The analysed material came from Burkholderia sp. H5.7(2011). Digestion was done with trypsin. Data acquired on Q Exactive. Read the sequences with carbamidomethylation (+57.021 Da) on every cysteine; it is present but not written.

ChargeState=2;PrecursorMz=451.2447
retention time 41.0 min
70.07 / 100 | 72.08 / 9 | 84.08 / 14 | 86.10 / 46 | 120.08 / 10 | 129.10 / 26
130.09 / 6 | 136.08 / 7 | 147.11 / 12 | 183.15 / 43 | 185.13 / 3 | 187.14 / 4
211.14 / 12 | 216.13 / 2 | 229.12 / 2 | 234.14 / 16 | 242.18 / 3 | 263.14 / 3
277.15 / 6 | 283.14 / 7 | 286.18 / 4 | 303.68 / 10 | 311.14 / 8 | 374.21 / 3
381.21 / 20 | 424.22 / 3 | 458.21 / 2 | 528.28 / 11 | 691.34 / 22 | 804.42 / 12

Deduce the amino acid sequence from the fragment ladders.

Charge 2+ and m/z 451.2447 put the neutral mass of the precursor at 900.475 Da.

Stepping through the y ions from the C-terminus, beginning from water plus a proton (19.018):
y1 147.11: +128.09 = K
y2 234.14: +87.03 = S
y3 381.21: +147.07 = F
y4 528.28: +147.07 = F
y5 691.34: +163.06 = Y
y6 804.42: +113.08 = L/I
From the final y ion to the full peptide (MH+): 97.06 = P

b series read N-terminus first; origin at a proton (1.007):
b2 211.14: +210.13 = possibly L/I + P
b3 374.21: +163.07 = Y

Sequence matched: PLYFFSK (theoretical mass 900.475 Da). Telling L from I takes more than these masses.

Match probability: 99%
Peak labels:
y1: 147.11
y2: 234.14
y3: 381.21
y4: 528.28
y5: 691.34
y6: 804.42
b2: 211.14
b3: 374.21
y1-H2O: 129.10
y1-NH3: 130.09
y2-H2O: 216.13
a2: 183.15
internal LY: 277.15
internal YF-CO: 283.14
internal YF: 311.14
internal LYF: 424.22
internal YFF: 458.21
imm. P: 70.07
imm. K-NH3: 84.08
imm. L/I: 86.10
imm. F: 120.08
imm. Y: 136.08